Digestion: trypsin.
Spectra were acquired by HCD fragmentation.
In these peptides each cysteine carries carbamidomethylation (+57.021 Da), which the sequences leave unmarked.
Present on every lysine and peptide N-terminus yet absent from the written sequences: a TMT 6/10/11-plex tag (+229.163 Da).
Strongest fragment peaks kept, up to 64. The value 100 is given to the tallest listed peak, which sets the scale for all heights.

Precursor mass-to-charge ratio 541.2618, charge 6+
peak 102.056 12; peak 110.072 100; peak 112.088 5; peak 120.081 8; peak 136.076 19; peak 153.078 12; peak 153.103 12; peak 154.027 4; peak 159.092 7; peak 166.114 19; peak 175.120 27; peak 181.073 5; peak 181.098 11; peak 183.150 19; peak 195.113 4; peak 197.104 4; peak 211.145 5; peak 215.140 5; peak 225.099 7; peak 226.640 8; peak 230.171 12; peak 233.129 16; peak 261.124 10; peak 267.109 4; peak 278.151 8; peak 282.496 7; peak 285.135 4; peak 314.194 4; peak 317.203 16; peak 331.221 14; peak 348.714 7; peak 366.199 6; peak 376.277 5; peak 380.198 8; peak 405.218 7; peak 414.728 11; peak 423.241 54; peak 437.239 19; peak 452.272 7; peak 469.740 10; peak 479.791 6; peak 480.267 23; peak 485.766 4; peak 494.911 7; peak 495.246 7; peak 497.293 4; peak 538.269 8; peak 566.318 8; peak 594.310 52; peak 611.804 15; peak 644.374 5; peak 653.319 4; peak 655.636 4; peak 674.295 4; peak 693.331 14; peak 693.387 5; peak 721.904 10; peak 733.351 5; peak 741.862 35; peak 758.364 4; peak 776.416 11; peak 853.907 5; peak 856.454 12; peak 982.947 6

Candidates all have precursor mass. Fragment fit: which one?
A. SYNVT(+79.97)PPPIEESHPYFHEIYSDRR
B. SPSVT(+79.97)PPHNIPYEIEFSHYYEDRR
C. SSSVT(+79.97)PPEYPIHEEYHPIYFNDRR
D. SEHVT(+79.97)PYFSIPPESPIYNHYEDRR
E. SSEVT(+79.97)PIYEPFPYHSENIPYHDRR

A, i.e. SYNVT(+79.97)PPPIEESHPYFHEIYSDRR. Count the b and y ions that match: 16 for A, 4 for B, 4 for C, 4 for D and 4 for E.

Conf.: 99%
Annotated peaks:
| m/z | ion |
|---|---|
| 110.07 | Imm-H |
| 594.31 | b3 |
| 741.86 | y11++ |
| 175.12 | y1 |
| 480.27 | b2 |
| 166.11 | y2++ |
| 136.08 | Imm-Y |
| 183.15 | int(PI-CO) |
| 437.24 | int(PPIE) |
| 233.13 | int(PY-CO) |
| 317.20 | b1 |
| 611.80 | y9++ |
| 331.22 | y2 |
| 693.33 | y10++ |
| 102.06 | Imm-E |
| 230.17 | cleaved tag |
| 776.42 | b5-H3PO4 |
| 261.12 | int(PY) |
| 469.74 | y7++ |
| 538.27 | y8++ |
| 120.08 | Imm-F |
| 566.32 | a3 |
| 225.10 | int(SH) |
| 405.22 | y6++ |
| 495.25 | y11+++ M+1 |
| 452.27 | a2 |
| 494.91 | y11+++ |
| 982.95 | y15++ |
| 853.91 | y13++ |
| 211.15 | int(PI) |
| 112.09 | Imm-R-NH3 |
| 733.35 | y11-NH3++ |
| 653.32 | int(PPIEES) |
| 197.10 | int(SH-CO) |
| 195.11 | int(PP) |
| 285.14 | int(FH) |
| 267.11 | int(HE) |
| 314.19 | y2-NH3 |
| 674.30 | int(PYFHE) |
| 655.64 | y15+++ |